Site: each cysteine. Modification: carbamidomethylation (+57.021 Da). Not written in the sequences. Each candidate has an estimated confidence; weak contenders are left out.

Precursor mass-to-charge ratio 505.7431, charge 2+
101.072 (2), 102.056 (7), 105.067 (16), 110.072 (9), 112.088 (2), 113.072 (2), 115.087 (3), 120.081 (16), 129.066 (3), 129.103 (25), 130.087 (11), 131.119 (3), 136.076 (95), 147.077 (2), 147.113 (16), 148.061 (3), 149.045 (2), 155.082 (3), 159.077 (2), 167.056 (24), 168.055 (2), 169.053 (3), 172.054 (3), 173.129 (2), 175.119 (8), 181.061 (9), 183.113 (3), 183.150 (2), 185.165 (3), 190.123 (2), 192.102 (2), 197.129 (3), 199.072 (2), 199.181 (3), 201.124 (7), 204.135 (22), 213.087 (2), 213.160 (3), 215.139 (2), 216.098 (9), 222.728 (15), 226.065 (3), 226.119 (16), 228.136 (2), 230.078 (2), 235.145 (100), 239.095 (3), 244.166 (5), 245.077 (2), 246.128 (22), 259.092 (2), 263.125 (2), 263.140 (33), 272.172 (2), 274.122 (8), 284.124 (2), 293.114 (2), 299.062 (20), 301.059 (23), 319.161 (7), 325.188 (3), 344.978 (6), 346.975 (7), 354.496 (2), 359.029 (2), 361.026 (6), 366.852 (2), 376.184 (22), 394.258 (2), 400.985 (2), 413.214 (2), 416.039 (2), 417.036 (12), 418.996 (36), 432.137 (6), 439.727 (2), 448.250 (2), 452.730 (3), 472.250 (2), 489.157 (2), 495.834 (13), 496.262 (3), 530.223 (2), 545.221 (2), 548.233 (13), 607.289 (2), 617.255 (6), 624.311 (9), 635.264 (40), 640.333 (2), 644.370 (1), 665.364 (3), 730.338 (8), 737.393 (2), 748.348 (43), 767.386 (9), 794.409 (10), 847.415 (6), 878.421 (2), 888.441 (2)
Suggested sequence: YVISGDGN(+0.98)GK (prob. 99%)
Chemical formula: C43H67N11O17
Mass error: +0.0 ppm
Share of listed intensity explained: 52%
Cleavages seen: 8 of 9
Precursor neutral mass: 1009.472 Da
Residues whose order the peaks leave open: G5-D6
Fragment annotation:
  235.145 a2
  136.076 imm. Y
  748.348 y8
  635.264 y7
  263.140 b2
  129.103 y1-H2O
  376.184 y4
  204.135 y2
  147.113 y1
  548.233 y6
  130.087 y1-NH3
  730.338 y8-H2O
  319.161 y3
  201.124 internal-IS
  617.255 y7-H2O
  847.415 y9
  183.113 internal-IS-H2O
  185.165 internal-VI-CO
  213.160 internal-VI
  530.223 y6-H2O
  173.129 internal-IS-CO
  230.078 internal-GDG

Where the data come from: Sample source (organism): Homo sapiens. Sample details: material: bladder tissue; method: LC-MS/MS, Q Exactive HF. Fragmentation was done with HCD.